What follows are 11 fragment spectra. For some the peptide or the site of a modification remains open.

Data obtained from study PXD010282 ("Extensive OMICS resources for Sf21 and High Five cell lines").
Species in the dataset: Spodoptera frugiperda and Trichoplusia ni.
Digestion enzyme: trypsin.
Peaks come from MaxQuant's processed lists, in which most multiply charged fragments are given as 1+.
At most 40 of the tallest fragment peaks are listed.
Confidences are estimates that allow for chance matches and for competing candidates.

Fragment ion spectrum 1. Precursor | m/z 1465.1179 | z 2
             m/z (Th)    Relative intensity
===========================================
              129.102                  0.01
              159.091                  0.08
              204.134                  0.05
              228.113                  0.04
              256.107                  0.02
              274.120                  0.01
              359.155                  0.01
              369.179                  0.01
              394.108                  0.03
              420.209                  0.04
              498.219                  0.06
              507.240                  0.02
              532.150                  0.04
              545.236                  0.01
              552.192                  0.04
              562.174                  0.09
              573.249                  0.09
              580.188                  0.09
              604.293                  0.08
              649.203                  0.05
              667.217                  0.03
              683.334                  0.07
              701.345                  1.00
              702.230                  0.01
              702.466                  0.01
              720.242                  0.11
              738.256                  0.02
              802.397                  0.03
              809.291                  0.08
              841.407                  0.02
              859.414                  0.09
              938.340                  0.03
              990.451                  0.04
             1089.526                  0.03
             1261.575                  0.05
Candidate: C[+39.9949]YSWSAAESTWNEIGDVMGTPPSSEGK, 70%
Labelled peaks: [(204.134, "y2"), (420.209, "y4"), (507.240, "y5"), (604.293, "y6"), (701.345, "y7"), (802.397, "y8"), (859.414, "y9"), (990.451, "y10"), (1089.526, "y11"), (1261.575, "y13"), (394.108, "b3"), (580.188, "b4"), (667.217, "b5"), (738.256, "b6"), (809.291, "b7"), (938.340, "b8"), (129.102, "y1-H2O"), (683.334, "y7-H2O"), (841.407, "y9-H2O"), (562.174, "b4-H2O"), (649.203, "b5-H2O"), (720.242, "b6-H2O"), (552.192, "a4"), (256.107, "SW-H2O internal"), (274.120, "SW internal"), (359.155, "SAAE internal"), (369.179, "PPSS internal"), (498.219, "PPSSE internal"), (159.091, "immonium W")]

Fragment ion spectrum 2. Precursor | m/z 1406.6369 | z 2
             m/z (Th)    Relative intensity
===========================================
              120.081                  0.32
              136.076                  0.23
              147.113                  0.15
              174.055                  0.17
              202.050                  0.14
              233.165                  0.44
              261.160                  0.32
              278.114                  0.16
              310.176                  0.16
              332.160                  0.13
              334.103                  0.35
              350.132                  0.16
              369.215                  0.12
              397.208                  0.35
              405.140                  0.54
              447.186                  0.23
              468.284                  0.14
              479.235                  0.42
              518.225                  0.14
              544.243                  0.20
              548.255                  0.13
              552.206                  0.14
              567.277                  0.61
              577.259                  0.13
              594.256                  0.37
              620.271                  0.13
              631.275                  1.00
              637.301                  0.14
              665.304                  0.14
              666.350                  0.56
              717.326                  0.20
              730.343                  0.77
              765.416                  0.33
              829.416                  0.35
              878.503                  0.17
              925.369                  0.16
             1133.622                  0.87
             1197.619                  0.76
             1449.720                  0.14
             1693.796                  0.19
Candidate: FLW[+31.9898]DAYNIDESNDPSALVVSM[+15.9949]SYK, 90%
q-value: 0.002
Labelled peaks: [(147.113, "y1"), (310.176, "y2"), (397.208, "y3"), (544.243, "y4"), (631.275, "y5"), (730.343, "y6"), (829.416, "y7"), (1197.619, "y11"), (261.160, "b2"), (594.256, "b4"), (567.277, "y5-CH4SO"), (666.350, "y6-CH4SO"), (765.416, "y7-CH4SO"), (878.503, "y8-CH4SO"), (1133.622, "y11-CH4SO"), (1449.720, "y14-CH4SO"), (1693.796, "y16-CH4SO"), (925.369, "b7-NH3"), (233.165, "a2"), (278.114, "YN internal"), (332.160, "LW[+31.9898] internal"), (334.103, "W[+31.9898]D internal"), (350.132, "DAY internal"), (369.215, "PSAL internal"), (405.140, "W[+31.9898]DA internal"), (447.186, "LW[+31.9898]D internal"), (468.284, "PSALV internal"), (518.225, "LW[+31.9898]DA internal"), (120.081, "immonium F"), (136.076, "immonium Y")]

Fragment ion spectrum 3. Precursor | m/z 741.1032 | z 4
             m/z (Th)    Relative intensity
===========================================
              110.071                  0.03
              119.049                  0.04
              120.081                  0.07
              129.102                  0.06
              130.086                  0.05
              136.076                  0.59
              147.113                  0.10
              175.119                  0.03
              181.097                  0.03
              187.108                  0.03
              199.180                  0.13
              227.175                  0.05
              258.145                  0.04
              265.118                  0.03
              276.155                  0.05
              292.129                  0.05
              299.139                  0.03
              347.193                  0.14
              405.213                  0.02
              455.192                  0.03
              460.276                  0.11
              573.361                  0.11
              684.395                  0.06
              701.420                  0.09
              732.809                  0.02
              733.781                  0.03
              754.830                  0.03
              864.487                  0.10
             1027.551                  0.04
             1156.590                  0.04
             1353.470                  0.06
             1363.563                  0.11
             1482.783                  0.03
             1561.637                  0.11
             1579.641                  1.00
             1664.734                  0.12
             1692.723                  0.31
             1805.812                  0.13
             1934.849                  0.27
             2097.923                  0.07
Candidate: LIDEAEGGGPGTLDTDLIEYYQLLAEK, carrying a calcium ion in place of two protons (+37.947 Da) at an undetermined site, 90%
Labelled peaks: [(147.113, "y1"), (276.155, "y2"), (347.193, "y3"), (460.276, "y4"), (573.361, "y5"), (701.420, "y6"), (864.487, "y7"), (1027.551, "y8"), (1156.590, "y9"), (227.175, "b2"), (1363.563, "b14"), (1579.641, "b16"), (1692.723, "b17"), (1805.812, "b18"), (1934.849, "b19"), (2097.923, "b20"), (129.102, "y1-H2O"), (130.086, "y1-NH3"), (258.145, "y2-H2O"), (684.395, "y6-NH3"), (1561.637, "b16-H2O"), (199.180, "a2"), (1664.734, "a17"), (292.129, "YQ internal"), (405.213, "YQL internal"), (455.192, "YYQ internal"), (136.076, "immonium Y")]

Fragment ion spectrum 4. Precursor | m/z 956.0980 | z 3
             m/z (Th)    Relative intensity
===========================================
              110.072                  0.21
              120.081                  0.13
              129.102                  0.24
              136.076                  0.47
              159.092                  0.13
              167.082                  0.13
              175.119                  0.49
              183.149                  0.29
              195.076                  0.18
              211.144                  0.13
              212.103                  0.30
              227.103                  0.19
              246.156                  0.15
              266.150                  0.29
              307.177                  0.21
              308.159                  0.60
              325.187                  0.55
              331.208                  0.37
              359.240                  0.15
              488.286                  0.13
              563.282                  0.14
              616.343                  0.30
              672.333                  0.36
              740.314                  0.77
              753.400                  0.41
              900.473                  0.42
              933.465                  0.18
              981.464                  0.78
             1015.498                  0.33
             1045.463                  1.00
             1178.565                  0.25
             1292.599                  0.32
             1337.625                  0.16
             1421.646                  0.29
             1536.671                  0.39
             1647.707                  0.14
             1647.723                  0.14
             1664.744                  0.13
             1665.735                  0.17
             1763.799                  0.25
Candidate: NPITGSTEWDVQDENYDFHQEIAR isolated at M+2, 99%
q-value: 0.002
Labelled peaks: [(175.119, "y1"), (246.156, "y2"), (359.240, "y3"), (488.286, "y4"), (616.343, "y5"), (753.400, "y6"), (900.473, "y7"), (1015.498, "y8"), (1178.565, "y9"), (1292.599, "y10"), (1421.646, "y11"), (1536.671, "y12"), (1664.744, "y13"), (1763.799, "y14"), (212.103, "b2"), (325.187, "b3"), (1647.707, "y13-NH3"), (195.076, "b2-NH3"), (307.177, "b3-H2O"), (308.159, "b3-NH3"), (183.149, "PI-CO internal"), (211.144, "PI internal"), (110.072, "immonium H"), (120.081, "immonium F"), (136.076, "immonium Y"), (159.092, "immonium W"), (1665.735, "y13+i")]

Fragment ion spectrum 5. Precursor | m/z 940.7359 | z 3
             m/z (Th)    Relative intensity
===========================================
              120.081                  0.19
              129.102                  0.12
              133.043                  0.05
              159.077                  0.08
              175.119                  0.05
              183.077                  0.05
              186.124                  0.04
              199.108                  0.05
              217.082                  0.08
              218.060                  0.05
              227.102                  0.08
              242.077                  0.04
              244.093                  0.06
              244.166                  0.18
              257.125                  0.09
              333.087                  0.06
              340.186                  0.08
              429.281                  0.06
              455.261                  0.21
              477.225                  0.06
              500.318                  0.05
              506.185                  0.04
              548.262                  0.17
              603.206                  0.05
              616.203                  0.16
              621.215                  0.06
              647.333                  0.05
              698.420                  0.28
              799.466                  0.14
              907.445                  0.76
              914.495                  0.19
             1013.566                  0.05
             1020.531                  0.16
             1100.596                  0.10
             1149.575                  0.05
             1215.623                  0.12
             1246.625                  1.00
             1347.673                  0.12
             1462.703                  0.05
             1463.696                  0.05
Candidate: TGEW[+31.9898]DM[+15.9949]FADQDNFDSVDTPTAGKPK, 85%
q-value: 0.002
Labelled peaks: [(244.166, "y2"), (429.281, "y4"), (500.318, "y5"), (698.420, "y7"), (799.466, "y8"), (914.495, "y9"), (1013.566, "y10"), (1100.596, "y11"), (1215.623, "y12"), (159.077, "b2"), (506.185, "b4"), (621.215, "b5"), (129.102, "y1-H2O"), (603.206, "b5-H2O"), (455.261, "PTAGK internal"), (120.081, "immonium F")]

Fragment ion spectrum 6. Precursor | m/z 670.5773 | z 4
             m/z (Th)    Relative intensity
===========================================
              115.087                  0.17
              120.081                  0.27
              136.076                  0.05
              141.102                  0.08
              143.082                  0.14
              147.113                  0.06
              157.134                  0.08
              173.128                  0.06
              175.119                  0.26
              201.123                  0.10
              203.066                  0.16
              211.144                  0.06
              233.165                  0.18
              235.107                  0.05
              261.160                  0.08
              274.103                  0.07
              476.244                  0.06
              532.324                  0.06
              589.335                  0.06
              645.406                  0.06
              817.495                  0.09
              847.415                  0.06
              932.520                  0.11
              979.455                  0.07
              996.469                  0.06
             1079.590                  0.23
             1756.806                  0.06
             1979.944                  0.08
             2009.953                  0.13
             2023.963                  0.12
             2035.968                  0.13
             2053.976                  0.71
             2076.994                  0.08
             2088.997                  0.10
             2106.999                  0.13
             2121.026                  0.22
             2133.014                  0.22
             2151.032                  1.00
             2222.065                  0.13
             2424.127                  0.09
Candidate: AAISDAPPSITASLASPIMEEIATER and a calcium ion in place of two protons (+37.947 Da), position not fixed by the fragments, 40%
Labelled peaks: [(175.119, "y1"), (476.244, "y4"), (589.335, "y5"), (1756.806, "y16"), (2053.976, "y19"), (2151.032, "y20"), (2222.065, "y21"), (2424.127, "y23"), (143.082, "b2"), (2035.968, "y19-H2O"), (2133.014, "y20-H2O"), (115.087, "a2"), (173.128, "IS-CO internal"), (201.123, "IS internal"), (203.066, "SD internal"), (211.144, "PI internal"), (274.103, "SDA internal")]

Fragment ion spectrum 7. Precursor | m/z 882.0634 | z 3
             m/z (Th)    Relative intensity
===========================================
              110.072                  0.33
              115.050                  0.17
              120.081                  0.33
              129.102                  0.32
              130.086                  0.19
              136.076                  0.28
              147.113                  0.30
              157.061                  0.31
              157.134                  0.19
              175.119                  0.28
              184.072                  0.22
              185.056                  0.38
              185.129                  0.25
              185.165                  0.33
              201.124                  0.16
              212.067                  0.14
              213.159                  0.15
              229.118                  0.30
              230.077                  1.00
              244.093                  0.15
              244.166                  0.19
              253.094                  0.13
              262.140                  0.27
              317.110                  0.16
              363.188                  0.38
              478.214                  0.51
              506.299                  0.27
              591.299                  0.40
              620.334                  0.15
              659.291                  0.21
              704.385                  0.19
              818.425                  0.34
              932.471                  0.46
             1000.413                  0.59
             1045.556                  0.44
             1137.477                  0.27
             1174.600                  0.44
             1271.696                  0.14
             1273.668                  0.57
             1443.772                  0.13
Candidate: NN[+0.9840]SGNDGAAM[+15.9949]HDAVVELNNLLDTDK, 55% or N[+0.9840]NSGNDGAAM[+15.9949]HDAVVELNNLLDTDK, 40%
The peaks do not settle the modification site.
Labelled peaks (first sequence): [(147.113, "y1"), (262.140, "y2"), (363.188, "y3"), (478.214, "y4"), (591.299, "y5"), (704.385, "y6"), (818.425, "y7"), (932.471, "y8"), (1045.556, "y9"), (1174.600, "y10"), (1273.668, "y11"), (1443.772, "y13"), (230.077, "b2"), (317.110, "b3"), (129.102, "y1-H2O"), (130.086, "y1-NH3"), (212.067, "b2-H2O"), (201.124, "VE-CO internal"), (229.118, "VE internal"), (244.093, "DGA internal"), (253.094, "HD internal"), (110.072, "immonium H")]

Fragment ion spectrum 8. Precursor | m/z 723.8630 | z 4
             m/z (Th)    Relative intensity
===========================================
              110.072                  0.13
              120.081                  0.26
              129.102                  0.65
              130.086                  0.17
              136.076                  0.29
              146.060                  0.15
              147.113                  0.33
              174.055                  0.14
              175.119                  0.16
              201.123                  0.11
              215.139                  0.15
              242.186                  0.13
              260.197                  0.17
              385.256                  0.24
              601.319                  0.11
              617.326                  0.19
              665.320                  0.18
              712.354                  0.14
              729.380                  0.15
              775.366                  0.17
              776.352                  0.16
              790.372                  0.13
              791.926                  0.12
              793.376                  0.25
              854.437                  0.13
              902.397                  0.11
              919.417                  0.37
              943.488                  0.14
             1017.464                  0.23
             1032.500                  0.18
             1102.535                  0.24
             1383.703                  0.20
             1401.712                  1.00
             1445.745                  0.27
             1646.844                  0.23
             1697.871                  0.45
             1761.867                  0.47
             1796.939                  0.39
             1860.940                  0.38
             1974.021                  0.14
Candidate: LKEDNW[+3.9949]EIVDASRPIDTIQEEM[+15.9949]LK, 35%
Labelled peaks: [(147.113, "y1"), (260.197, "y2"), (665.320, "y5"), (793.376, "y6"), (1646.844, "y14"), (1761.867, "y15"), (1860.940, "y16"), (1974.021, "y17"), (242.186, "b2"), (790.372, "b6"), (919.417, "b7"), (1032.500, "b8"), (129.102, "y1-H2O"), (130.086, "y1-NH3"), (601.319, "y5-CH4SO"), (729.380, "y6-CH4SO"), (775.366, "y6-H2O"), (776.352, "y6-NH3"), (1697.871, "y15-CH4SO"), (1796.939, "y16-CH4SO"), (902.397, "b7-NH3")]

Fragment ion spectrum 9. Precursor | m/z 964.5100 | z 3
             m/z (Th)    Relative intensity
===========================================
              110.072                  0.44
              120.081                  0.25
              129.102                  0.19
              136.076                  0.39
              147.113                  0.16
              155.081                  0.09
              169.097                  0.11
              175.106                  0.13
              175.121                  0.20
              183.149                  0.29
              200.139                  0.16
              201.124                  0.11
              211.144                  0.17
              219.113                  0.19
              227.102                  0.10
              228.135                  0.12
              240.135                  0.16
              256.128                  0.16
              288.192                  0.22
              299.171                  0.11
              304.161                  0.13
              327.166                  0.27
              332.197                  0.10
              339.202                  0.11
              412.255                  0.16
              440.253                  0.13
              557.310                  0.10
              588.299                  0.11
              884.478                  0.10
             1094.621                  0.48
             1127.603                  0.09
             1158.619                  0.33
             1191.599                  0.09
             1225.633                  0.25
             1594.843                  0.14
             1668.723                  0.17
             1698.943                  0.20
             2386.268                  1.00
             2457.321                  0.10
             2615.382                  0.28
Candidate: LPSAAPAGAERPVFMVHPIEGVVEM[+15.9949]LR isolated at M+2, 60%
Labelled peaks: [(175.121, "y1"), (1158.619, "y10"), (1225.633, "y22(2+)"), (211.144, "b2"), (440.253, "b5"), (1594.843, "b16"), (884.478, "y8-CH4SO"), (1094.621, "y10-CH4SO"), (2386.268, "y22-CH4SO"), (2457.321, "y23-CH4SO"), (2615.382, "y25-CH4SO"), (183.149, "a2"), (412.255, "a5"), (240.135, "AAP internal"), (256.128, "PSA internal"), (327.166, "PSAA internal"), (110.072, "immonium H"), (120.081, "immonium F")]

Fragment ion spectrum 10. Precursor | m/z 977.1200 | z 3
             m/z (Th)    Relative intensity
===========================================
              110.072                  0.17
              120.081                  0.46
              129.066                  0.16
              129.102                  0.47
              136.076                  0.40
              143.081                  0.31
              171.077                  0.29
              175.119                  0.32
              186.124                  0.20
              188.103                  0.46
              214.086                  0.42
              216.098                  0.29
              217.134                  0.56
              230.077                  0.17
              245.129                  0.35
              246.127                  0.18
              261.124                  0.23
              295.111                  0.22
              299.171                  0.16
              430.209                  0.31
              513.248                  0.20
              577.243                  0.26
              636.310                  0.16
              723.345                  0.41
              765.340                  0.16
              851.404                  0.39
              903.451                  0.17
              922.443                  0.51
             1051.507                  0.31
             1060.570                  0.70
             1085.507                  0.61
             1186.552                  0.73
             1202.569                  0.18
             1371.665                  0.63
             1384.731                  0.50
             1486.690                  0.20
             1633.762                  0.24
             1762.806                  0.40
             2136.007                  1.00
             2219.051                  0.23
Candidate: NTPFGQM[+15.9949]PYIEFDGKTYAQSTSIC[+57.0215]R isolated at M+2, 98%
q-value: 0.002
Labelled peaks: [(175.119, "y1"), (636.310, "y5"), (723.345, "y6"), (851.404, "y7"), (922.443, "y8"), (1085.507, "y9"), (1186.552, "y10"), (1371.665, "y12"), (1486.690, "y13"), (1633.762, "y14"), (1762.806, "y15"), (2136.007, "y18"), (216.098, "b2"), (2219.051, "y19-CH4SO"), (188.103, "a2"), (186.124, "GK internal"), (217.134, "PF-CO internal"), (245.129, "PF internal"), (261.124, "PY internal"), (430.209, "PFGQ internal"), (577.243, "PFGQM[+15.9949] internal"), (765.340, "PYIEFD internal"), (120.081, "immonium F"), (136.076, "immonium Y")]

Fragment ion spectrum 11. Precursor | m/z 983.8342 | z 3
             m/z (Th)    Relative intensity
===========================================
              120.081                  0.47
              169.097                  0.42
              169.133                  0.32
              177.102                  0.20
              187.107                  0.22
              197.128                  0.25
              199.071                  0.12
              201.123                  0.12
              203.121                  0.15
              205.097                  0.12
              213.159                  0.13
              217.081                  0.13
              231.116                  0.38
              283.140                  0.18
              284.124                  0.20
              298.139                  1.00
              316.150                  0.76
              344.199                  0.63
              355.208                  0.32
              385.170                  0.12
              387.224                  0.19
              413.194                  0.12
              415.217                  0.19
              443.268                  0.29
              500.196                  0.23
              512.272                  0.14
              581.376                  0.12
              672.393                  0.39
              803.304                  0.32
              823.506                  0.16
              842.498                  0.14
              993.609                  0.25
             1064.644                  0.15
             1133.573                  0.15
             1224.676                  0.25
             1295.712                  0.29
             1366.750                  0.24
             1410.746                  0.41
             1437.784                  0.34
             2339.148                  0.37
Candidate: VSEVPVPADTDTSDVAAAC[+57.0215]AGLLELLHAK, 99%
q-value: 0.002
Labelled peaks: [(355.208, "y3"), (581.376, "y5"), (823.506, "y7"), (993.609, "y9"), (1064.644, "y10"), (1224.676, "y11"), (1295.712, "y12"), (1366.750, "y13"), (1437.784, "y14"), (2339.148, "y23"), (187.107, "b2"), (316.150, "b3"), (415.217, "b4"), (512.272, "b5"), (201.123, "y2-NH3"), (169.097, "b2-H2O"), (298.139, "b3-H2O"), (387.224, "a4"), (169.133, "VP-CO internal"), (197.128, "VP internal"), (199.071, "SE-H2O internal"), (217.081, "SE internal"), (284.124, "PAD internal"), (385.170, "PADT internal"), (500.196, "PADTD internal")]